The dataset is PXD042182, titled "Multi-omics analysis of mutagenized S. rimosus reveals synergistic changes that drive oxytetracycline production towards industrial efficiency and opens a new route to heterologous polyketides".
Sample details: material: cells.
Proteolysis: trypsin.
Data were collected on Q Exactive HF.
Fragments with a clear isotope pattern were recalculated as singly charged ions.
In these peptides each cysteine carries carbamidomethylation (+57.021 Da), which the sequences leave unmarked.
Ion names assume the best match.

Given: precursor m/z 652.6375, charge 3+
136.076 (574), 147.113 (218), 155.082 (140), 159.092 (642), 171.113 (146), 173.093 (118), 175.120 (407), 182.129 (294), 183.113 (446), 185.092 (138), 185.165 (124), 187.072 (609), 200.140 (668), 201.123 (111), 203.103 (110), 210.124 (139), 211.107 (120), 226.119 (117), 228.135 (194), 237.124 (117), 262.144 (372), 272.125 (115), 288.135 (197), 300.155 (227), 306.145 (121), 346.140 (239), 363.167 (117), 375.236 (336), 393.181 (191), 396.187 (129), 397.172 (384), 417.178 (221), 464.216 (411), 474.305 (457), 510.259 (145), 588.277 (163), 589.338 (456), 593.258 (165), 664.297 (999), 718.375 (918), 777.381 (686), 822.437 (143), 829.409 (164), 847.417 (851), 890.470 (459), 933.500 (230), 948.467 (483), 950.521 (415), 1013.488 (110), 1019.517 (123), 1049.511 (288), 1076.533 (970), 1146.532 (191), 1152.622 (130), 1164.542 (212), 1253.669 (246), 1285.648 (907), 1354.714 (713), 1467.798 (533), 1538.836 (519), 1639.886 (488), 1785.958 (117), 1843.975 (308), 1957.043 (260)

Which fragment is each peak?
mz,ion
175.120,y1 +R
375.236,y3 +LS
474.305,y4 +V
589.338,y5 +D
718.375,y6 +E
847.417,y7 +E
948.467,y8 +T
1049.511,y9 +T
1164.542,y10 +D
363.167,b3 +QAY
829.409,y7-H2O
1146.532,y10-H2O
346.140,b3-NH3
417.178,b4-NH3
588.277,b6-H2O
306.145,internal-AYA
136.076,immonium Y
159.092,immonium W

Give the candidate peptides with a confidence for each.
QAYAATWDTTEEDVLSR [confident, 99%]